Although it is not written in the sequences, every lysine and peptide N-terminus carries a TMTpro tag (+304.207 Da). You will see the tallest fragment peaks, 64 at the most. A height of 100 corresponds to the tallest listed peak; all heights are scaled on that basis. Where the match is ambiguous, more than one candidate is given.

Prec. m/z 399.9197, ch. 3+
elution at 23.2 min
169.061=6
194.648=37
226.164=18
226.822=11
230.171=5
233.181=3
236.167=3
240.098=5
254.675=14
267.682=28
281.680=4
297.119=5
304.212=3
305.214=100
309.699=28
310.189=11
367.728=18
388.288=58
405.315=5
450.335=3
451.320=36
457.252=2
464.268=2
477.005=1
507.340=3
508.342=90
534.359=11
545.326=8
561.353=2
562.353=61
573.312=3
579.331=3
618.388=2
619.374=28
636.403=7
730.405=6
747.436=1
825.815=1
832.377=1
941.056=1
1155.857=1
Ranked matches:
1) AAATAGK	leaning, 70%
Measured neutral mass: 1196.737 Da
Peak annotations: y(1)^2 226.164; y(2)^2 254.675; y(3)-NH3^2 281.680; whole tag 305.214; y(1) 451.320; y(2) 508.342; y(3)-NH3 562.353; b(4) 619.374; b(6) 747.436

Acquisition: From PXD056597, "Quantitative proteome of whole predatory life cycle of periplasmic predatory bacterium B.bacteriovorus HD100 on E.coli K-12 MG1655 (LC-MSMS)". The biological material was derived from Bdellovibrio bacteriovorus HD100. The peptides come from proteins digested with trypsin. MS/MS acquired on Orbitrap Fusion Lumos.